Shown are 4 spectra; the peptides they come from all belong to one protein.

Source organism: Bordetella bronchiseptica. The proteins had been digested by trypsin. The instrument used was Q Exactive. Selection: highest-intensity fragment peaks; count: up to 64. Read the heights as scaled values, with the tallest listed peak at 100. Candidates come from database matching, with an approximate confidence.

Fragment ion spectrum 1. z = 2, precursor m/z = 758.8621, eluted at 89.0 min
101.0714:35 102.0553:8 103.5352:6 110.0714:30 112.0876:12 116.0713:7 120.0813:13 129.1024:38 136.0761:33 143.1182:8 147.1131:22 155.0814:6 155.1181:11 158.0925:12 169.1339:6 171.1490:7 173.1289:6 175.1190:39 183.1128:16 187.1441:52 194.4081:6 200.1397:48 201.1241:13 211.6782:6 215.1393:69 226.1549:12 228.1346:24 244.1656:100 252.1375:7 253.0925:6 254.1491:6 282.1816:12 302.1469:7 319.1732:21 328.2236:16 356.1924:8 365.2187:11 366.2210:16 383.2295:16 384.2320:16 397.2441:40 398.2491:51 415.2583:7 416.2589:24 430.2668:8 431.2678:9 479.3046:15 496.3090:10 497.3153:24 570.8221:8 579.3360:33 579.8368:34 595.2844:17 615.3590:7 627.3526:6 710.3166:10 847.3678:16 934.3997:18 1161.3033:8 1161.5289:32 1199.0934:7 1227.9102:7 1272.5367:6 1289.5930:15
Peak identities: 175.1190 y1+ +R; 319.1732 y3+ +SG; 595.2844 y5+ +FE; 710.3166 y6+ +D; 847.3678 y7+ +H; 934.3997 y8+ +S; 1161.5289 y11+ +GGL; 1289.5930 y12+ +Q; 228.1346 b2+ +NL; 356.1924 b3+ +Q; 158.0925 y1-NH3+; 302.1469 y3-NH3+; 200.1397 a2+; 101.0714 immonium Q; 102.0553 immonium E; 110.0714 immonium H; 112.0876 immonium R-NH3; 120.0813 immonium F
Potential peptides:
1) NLQGGLSHDFESGR, almost certain, 99%

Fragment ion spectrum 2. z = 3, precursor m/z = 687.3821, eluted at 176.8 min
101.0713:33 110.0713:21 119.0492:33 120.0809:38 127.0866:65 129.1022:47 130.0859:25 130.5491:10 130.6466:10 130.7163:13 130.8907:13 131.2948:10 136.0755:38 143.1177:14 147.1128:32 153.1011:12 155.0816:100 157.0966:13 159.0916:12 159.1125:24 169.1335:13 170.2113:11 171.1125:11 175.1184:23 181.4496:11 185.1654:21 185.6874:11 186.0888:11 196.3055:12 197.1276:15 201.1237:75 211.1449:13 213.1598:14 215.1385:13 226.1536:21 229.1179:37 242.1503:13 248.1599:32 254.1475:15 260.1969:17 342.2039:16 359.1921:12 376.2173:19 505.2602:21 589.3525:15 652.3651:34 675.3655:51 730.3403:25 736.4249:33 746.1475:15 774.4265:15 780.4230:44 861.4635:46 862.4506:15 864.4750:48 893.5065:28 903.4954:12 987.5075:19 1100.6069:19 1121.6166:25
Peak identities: 147.1128 y1+ +K; 248.1599 y2+ +T; 376.2173 y3+ +Q; 505.2602 y4+ +E; 675.3655 y6+ +GL; 774.4265 y7+ +V; 861.4635 y8+ +S; 157.0966 b2+ +VG; 1100.6069 b10+; 130.0859 y1-NH3+; 359.1921 y3-NH3+; 129.1022 a2+; 101.0713 immonium Q; 136.0755 immonium Y
Potential peptides:
1) VGVEYRPVSLVSVGLEQTK, almost certain, 99%

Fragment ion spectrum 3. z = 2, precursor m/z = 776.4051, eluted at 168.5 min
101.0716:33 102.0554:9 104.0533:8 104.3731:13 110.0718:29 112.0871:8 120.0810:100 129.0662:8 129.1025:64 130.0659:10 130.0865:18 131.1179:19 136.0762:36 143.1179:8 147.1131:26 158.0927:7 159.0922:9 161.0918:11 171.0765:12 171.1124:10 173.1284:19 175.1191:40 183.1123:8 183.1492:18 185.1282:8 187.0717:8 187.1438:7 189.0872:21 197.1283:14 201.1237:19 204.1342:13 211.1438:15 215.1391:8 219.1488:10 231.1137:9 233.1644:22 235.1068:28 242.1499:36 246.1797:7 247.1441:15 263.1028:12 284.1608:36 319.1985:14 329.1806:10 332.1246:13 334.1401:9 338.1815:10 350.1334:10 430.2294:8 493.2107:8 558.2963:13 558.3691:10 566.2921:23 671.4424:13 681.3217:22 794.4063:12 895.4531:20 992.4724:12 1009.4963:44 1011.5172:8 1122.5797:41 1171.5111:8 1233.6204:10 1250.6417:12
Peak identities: 175.1191 y1+ +R; 338.1815 y2+ +Y; 566.2921 y4+ +EV; 681.3217 y5+ +D; 794.4063 y6+ +I; 895.4531 y7+ +T; 1009.4963 y8+ +N; 1122.5797 y9+ +L; 1250.6417 y10+ +Q; 189.0872 b2+ +TS; 430.2294 b4+ +LQ; 158.0927 y1-NH3+; 992.4724 y8-NH3+; 1233.6204 y10-NH3+; 171.0765 b2-H2O+; 284.1608 b3-H2O+; 161.0918 a2+; 329.1806 int SLQ; 101.0716 immonium Q; 102.0554 immonium E; 112.0871 immonium R-NH3; 136.0762 immonium Y
Potential peptides:
1) TSLQLNTIDEVYR, almost certain, 99%

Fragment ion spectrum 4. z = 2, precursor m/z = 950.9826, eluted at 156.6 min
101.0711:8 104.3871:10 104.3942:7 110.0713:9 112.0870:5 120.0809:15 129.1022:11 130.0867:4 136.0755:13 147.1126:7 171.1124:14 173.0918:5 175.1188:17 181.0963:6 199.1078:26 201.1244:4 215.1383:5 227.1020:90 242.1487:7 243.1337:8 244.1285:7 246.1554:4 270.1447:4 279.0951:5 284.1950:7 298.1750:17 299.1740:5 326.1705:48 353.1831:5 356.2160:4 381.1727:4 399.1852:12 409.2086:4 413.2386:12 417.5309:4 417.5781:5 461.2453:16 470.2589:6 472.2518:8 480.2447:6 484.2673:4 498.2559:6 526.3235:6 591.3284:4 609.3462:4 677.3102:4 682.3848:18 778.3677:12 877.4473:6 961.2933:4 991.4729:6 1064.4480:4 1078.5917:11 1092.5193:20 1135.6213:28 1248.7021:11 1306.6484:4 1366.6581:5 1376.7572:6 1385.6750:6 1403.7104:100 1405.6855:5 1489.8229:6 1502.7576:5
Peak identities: 175.1188 y1+ +R; 461.2453 y5+; 677.3102 y7+ +TD; 778.3677 y8+ +T; 877.4473 y9+ +V; 991.4729 y10+ +N; 1092.5193 y11+ +T; 1306.6484 y13+ +TI; 1403.7104 y14+ +P; 1502.7576 y15+ +V; 173.0918 b2+ +TA; 270.1447 b3+ +P; 399.1852 b4+ +E; 498.2559 b5+ +V; 1385.6750 y14-H2O+; 381.1727 b4-H2O+; 480.2447 b5-H2O+; 242.1487 a3+; 470.2589 a5+; 298.1750 int VPT; 326.1705 int PEV; 112.0870 immonium R-NH3
Potential peptides:
1) TAPEVPTITNVTTDAASGR, almost certain, 99%
Another precursor seems to contribute: AVLELQLGPNGKPLPEAR/2 at m/z 951.54, with 171.1124 b2+; 246.1554 y2+; 284.1950 b3+; 413.2386 b4+; 472.2518 y4+; 526.3235 b5+; 682.3848 y6+; 1078.5917 y10+; 1135.6213 y11+; 1248.7021 y12+; 1376.7572 y13+

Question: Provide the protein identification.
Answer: Outer membrane ligand binding protein (bipA, A0A0R4J8N5).